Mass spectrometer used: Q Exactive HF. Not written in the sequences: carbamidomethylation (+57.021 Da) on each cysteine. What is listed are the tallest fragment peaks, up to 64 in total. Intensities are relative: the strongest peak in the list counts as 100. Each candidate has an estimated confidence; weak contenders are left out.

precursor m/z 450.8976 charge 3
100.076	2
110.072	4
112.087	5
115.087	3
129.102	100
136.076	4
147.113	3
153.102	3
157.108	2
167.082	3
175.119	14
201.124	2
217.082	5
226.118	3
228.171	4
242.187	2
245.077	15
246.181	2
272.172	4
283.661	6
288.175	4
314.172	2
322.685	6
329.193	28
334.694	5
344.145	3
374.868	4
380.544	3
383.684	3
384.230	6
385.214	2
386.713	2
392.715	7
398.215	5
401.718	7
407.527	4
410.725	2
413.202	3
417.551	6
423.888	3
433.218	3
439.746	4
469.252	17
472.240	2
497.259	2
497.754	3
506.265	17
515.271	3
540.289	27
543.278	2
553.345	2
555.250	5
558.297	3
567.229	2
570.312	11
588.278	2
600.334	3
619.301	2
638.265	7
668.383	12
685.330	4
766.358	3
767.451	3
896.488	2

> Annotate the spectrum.
329.193 y3
540.289 y6-98
506.265 y10-98^2+
469.252 y5-98
245.077 internal-DE
175.119 y1
668.383 y7-98
570.312 y11-98^2+
638.265 y6
112.087 immonium R-17
398.215 y4-98
555.250 y10^2+
334.694 y7-98^2+
217.082 internal-DE-28
228.171 internal-VK
383.684 y7^2+
413.202 y11^3+
766.358 y7
344.145 internal-DEV
433.218 y8^2+
472.240 internal-KDEV
567.229 y5
896.488 y9-98
619.301 y11^2+
157.108 y1-18
242.187 b2

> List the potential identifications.
LKDEVKAAS(+79.97)PGR
Confidence: 99%